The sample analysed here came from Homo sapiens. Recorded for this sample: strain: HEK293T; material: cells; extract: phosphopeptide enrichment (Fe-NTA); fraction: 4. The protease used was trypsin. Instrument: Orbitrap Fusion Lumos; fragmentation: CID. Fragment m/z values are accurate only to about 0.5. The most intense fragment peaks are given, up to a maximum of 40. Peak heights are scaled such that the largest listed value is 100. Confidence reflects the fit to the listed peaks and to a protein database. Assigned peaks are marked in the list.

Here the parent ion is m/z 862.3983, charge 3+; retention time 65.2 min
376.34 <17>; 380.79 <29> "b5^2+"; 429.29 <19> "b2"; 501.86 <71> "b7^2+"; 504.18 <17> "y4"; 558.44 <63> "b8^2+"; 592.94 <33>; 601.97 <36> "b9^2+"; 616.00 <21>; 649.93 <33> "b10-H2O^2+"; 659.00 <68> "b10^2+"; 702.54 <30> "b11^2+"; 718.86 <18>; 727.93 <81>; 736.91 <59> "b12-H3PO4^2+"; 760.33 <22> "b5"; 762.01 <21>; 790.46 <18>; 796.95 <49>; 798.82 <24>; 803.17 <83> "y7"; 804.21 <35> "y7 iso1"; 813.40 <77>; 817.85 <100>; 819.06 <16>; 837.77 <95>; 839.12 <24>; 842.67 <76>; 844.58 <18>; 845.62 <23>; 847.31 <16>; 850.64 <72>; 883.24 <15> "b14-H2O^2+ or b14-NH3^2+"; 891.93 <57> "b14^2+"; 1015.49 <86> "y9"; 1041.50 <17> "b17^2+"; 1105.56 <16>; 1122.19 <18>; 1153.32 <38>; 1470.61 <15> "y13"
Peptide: [TMT6plex]-QAPPHIELSNSS[Phospho]PDPMAEAER
Match probability: 90%
Runners-up: [TMT6plex]-QAPPHIELSNS[Phospho]SPDPMAEAER, probability 5%
Same sequence; the site is what is uncertain.
Molecular formula: C103[13C]4H171N29[15N]O40PS
Calculated mass: 2584.1832 Da
Precursor mass error: -3.9 ppm
Matched intensity: 46%
Bonds covered: 10 of 20
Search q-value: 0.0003
Species: Homo sapiens
Precursor neutral mass: 2584.173 Da